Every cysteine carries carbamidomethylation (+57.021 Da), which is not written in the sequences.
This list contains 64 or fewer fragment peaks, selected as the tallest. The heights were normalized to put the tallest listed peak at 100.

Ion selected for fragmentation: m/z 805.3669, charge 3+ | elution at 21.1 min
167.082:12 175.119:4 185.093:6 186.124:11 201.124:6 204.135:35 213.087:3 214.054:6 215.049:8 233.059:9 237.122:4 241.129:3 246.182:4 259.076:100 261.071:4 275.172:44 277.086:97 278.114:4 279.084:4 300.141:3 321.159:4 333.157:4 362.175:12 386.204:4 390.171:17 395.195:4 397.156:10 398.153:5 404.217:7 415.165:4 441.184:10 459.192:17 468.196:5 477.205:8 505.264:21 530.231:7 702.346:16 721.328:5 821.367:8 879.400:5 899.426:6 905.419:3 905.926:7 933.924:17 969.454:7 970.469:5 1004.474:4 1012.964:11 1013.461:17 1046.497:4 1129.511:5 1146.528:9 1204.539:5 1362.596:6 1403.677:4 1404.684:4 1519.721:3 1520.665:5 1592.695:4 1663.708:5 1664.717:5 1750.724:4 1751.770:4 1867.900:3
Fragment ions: y2-H2O = 186.124; internal-IS = 201.124; y2 = 204.135; b2-CH4SO = 213.087; b2-H2O = 259.076; y3 = 275.172; b2 = 277.086; internal-GGY = 278.114; a3 = 362.175; y4-H2O = 386.204; b3 = 390.171; y4 = 404.217; b4-H2O = 459.192; b4 = 477.205; y5 = 505.264; b5-H2O = 530.231; y13^2+ = 702.346; y8 = 821.367; y17^2+ = 905.419; y17^2+ isotope = 905.926; y18^2+ = 933.924; y19^2+ = 969.454; y20^2+ = 1012.964; y20^2+ isotope = 1013.461; y11-NH3 = 1129.511; y11 = 1146.528; y13 = 1403.677; y13 isotope = 1404.684
Candidate: (+27.99)-TM(+15.99)ISAGGYADTRPVESNDTEAGK [0.90]
Elemental formula: C98H156N28O41S
Bonds covered: 12 of 22
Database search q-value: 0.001
Order taken from the database: T1-M2, G7-D10, T11-R12, P13-E15, S16-D18, G22-K23

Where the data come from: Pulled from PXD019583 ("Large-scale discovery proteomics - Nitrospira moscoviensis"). The specimen is from Nitrospira moscoviensis. Sample details: strain: M-1; genome: NZ_CP011801.1; material: cells; medium: NOB mineral salts medium with nitrite; setting: membrane bioreactor, steady state; extract: membrane protein fraction (DDM solubilised). Proteins were proteolysed with trypsin. The peptides were measured on Q Exactive.